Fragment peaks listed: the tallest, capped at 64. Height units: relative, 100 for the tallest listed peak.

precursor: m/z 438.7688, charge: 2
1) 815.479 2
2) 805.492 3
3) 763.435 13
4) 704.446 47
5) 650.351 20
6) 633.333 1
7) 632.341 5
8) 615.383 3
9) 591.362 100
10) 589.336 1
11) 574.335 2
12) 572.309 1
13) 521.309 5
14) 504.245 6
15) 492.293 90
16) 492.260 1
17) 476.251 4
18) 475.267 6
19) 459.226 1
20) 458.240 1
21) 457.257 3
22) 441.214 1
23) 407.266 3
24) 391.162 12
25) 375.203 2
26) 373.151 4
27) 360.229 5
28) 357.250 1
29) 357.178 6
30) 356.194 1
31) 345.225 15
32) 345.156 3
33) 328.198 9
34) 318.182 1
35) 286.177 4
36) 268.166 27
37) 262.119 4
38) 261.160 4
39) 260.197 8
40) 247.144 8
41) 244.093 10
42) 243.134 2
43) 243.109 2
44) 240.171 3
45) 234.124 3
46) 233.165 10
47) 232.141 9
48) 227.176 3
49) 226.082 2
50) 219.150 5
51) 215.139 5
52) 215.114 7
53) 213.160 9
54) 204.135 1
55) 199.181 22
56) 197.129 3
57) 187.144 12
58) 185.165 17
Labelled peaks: 232.14 -> y2+ +GR | 345.23 -> y3+ +L | 492.29 -> y4+ +F | 591.36 -> y5+ +V | 704.45 -> y6+ +I | 805.49 -> y7+ +T | 286.18 -> b3+ +ATI | 215.11 -> y2-NH3+ | 328.20 -> y3-NH3+ | 475.27 -> y4-NH3+ | 574.34 -> y5-NH3+ | 268.17 -> b3-H2O+ | 185.17 -> internal IV-CO | 187.14 -> internal TI-CO | 197.13 -> internal TI-H2O | 213.16 -> internal IV | 215.14 -> internal TI | 219.15 -> internal VF-CO | 233.17 -> internal FL-CO | 247.14 -> internal VF | 261.16 -> internal FL | 318.18 -> internal FLG | 360.23 -> internal IVF
Best match: ATIVFLGR (99%)
Precursor error: +0.2 ppm
Backbone bonds with an ion: 6 of 7
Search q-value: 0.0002
Protein match: Translation initiation factor IF-3 (infC, Q8KAM9)
Location: 128-135
Protein's organism: Chlorobaculum tepidum
Order taken from the database: G7-R8

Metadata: The sample material stems from Chlorobaculum tepidum TLS. The sample: material: extracellular sulfur globules; time: 20 hours post incubation. Proteins were digested with trypsin. MS2 fragmentation method: HCD.